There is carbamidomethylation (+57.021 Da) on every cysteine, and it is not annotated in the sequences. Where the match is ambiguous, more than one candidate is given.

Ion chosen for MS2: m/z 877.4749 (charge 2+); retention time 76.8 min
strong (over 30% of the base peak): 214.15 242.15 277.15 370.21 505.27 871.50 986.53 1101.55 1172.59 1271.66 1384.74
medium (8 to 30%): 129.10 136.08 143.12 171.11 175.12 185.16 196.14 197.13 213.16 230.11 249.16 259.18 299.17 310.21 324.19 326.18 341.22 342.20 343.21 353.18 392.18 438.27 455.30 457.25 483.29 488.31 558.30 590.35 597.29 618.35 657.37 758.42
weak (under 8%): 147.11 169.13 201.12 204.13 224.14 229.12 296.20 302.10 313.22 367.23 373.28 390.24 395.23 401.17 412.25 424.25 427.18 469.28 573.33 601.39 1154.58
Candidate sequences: {"AGIQIVADDLTVTNPAR": 0.99}
Chemical formula: C75H128N22O26
Calculated monoisotopic mass: 1752.9370 Da
Error: -1.0 ppm
Bond coverage: 13 of 16
Species: Saccharomyces cerevisiae
Observed mass: 1752.935 Da
Order not shown by the fragments: A1-I3, P15-A16
Peak assignments: y1 (175.12) | y3 (343.21) | y4 (457.25) | y5 (558.30) | y6 (657.37) | y7 (758.42) | y8 (871.50) | y9 (986.53) | y10 (1101.55) | y11 (1172.59) | y12 (1271.66) | y13 (1384.74) | b3 (242.15) | b4 (370.21) | b5 (483.29) | y3-NH3 (326.18) | y11-H2O (1154.58) | b3-H2O (224.14) | b4-NH3 (353.18) | a3 (214.15) | a5 (455.30) | int(GI-CO) (143.12) | int(GI) (171.11) | int(IV-CO) (185.16) | int(TV) (201.12) | int(IV) (213.16) | int(DL) (229.12) | int(GIQ) (299.17) | int(ADD) (302.10) | int(QIV) (341.22) | int(VADD) (401.17) | int(GIQI) (412.25)

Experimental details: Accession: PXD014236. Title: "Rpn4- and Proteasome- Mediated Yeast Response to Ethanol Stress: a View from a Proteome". The sample was prepared from Saccharomyces cerevisiae. Conditions of this sample: medium: YPD. The peptides result from digestion with trypsin. MS instrument: Q Exactive HF.